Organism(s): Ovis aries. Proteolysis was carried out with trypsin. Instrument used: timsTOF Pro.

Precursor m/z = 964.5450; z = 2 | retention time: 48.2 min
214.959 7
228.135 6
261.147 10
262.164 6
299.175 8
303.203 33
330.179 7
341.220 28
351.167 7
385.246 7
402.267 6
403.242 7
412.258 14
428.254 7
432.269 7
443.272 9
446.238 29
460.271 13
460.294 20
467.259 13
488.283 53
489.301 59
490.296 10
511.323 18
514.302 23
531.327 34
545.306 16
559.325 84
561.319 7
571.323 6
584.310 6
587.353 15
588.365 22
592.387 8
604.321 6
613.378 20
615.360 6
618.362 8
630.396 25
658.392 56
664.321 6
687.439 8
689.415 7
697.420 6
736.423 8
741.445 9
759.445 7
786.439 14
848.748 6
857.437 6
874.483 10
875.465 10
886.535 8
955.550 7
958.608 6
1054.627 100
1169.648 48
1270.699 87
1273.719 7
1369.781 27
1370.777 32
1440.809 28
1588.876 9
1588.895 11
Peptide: AGVLFAVTDPAQAVVSVGVK
ID confidence: firm, 99%
Calculated mass: 1927.0779 Da; Error: -1.3 ppm
Ions assigned: 228.135 = b3; 303.203 = y3; 341.220 = b4; 385.246 = y4-NH3; 402.267 = y4; 460.294 = a5; 467.259 = int PAQAV; 488.283 = b5; 489.301 = y5; 531.327 = a6; 559.325 = b6; 588.365 = y6; 630.396 = a7; 658.392 = b7; 687.439 = y7; 741.445 = y8-NH3; 759.445 = b8; 874.483 = b9; 886.535 = y9; 955.550 = precursor-H2O 2+; 1054.627 = y11; 1169.648 = y12; 1270.699 = y13; 1369.781 = y14; 1370.777 = y14 isotope; 1440.809 = y15